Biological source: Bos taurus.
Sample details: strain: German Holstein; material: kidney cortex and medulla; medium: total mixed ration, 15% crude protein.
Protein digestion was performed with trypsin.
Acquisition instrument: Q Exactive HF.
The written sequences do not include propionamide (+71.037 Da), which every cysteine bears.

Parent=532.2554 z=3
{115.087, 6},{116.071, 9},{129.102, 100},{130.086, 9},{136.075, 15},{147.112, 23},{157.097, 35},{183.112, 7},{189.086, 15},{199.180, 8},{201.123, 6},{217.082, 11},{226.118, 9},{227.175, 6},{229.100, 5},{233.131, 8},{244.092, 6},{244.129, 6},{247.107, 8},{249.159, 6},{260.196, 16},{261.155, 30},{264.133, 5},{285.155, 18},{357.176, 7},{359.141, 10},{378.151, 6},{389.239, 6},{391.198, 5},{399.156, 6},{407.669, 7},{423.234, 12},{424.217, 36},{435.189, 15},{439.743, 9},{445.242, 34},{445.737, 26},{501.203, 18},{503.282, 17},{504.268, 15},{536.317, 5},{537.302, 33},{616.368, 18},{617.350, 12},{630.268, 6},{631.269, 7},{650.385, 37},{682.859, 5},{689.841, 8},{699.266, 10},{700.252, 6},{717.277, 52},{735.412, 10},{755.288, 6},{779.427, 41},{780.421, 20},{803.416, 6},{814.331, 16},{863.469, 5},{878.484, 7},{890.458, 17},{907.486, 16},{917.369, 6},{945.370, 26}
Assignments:
147.112: y1
261.155: y2
424.217: y3
537.302: y4
650.385: y5
878.484: y7
439.743: y7²⁺
689.841: y11²⁺
217.082: b2
717.277: b6
359.141: b6²⁺
814.331: b7
407.669: b7²⁺
945.370: b8
129.102: y1-H2O
130.086: y1-NH3
244.129: y2-NH3
699.266: b6-H2O
700.252: b6-NH3
399.156: b7-NH3²⁺
189.086: a2
391.198: LYN internal
501.203: DRND internal
136.075: imm. Y
First choice: SEDRNDPMLLYNK [near certain]
Formula: C67H107N19O24S
Error: -0.8 ppm
Bond coverage: 8 of 12
Source protein: Neprilysin (MME, E1BPL8)
Taxon: Bos taurus
Measured neutral mass: 1593.744 Da
Order not fixed by the main ion series: S1-E2, D3-D6
Another precursor seems to contribute: GVQYLNEIK/2 at m/z 532.29, with b2 157.097, y2 260.196, b3 285.155, y3 389.239, y4 503.282, y5 616.368, y6 779.427, y7 907.486